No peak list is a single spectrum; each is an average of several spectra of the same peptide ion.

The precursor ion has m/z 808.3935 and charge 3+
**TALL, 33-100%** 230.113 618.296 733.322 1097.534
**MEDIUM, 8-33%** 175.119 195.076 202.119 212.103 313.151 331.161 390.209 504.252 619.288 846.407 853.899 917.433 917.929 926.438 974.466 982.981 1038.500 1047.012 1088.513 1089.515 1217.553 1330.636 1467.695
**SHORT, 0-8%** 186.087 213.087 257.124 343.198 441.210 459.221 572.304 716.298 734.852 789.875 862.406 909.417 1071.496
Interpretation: TQTQLQQQHLENQIN(deam)NNSQR (0.50); or TQTQLQQQHLENQINN(deam)NSQR (0.45)
The site of the modification is ambiguous.
Source protein: Uncharacterized protein YhhA (yhhA, P0ADX7)
Protein's organism: Escherichia coli
Labelled peaks (top candidate): {"b2": 230.113, "y6": 733.322, "y18^2": 1097.534, "y5": 618.296, "y7": 846.407, "y9 isotope": 1089.515, "y9": 1088.513, "y10": 1217.553, "y16^2": 982.981, "y15-17^2": 917.929, "y8": 974.466, "y4": 504.252, "y11": 1330.636, "b3": 331.161, "y1": 175.119, "y17-17^2": 1038.500, "b2-18": 212.103, "y3": 390.209, "y12": 1467.695, "y14-17^2": 853.899, "y15^2": 926.438, "b3-18": 313.151, "y15-18^2": 917.433, "y17^2": 1047.012, "a2": 202.119, "b2-17": 213.087, "b4-18": 441.210, "b5": 572.304, "b4": 459.221, "int TQL": 343.198, "y14^2": 862.406, "int QQ": 257.124, "y6-17": 716.298}

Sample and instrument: Derived from Escherichia coli. The experiment used HCD for fragmentation.